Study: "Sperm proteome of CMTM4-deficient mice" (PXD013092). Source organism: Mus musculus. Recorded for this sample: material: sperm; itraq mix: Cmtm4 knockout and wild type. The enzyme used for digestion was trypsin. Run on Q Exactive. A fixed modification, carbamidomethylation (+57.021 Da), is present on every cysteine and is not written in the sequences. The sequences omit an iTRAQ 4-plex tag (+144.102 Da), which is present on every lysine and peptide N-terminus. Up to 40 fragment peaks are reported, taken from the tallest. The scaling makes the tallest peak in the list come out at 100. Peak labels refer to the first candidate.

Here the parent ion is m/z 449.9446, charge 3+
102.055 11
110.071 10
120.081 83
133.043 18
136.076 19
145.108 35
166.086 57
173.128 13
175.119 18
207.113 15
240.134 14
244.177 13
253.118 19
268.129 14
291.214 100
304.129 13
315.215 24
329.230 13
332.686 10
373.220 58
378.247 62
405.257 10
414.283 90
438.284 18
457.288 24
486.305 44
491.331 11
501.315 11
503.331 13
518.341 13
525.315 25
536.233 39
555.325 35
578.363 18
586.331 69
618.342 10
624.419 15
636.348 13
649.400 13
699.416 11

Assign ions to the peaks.
y1	291.21
y2	438.28
y3	525.32
b2	315.22
b3	414.28
b5	624.42
y4-NH3	636.35
imm F	120.08
whole tag	145.11

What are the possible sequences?
GIVPLAQSFK
Probability correct: 0.95
Runners-up: none in contention
Apparently also in the isolation window: IAQEIASLSK/3 at m/z 449.94, with b2 329.23, y2 378.25, b3 457.29, y3 491.33, y4 578.36, b4 586.33, y5 649.40, b5 699.42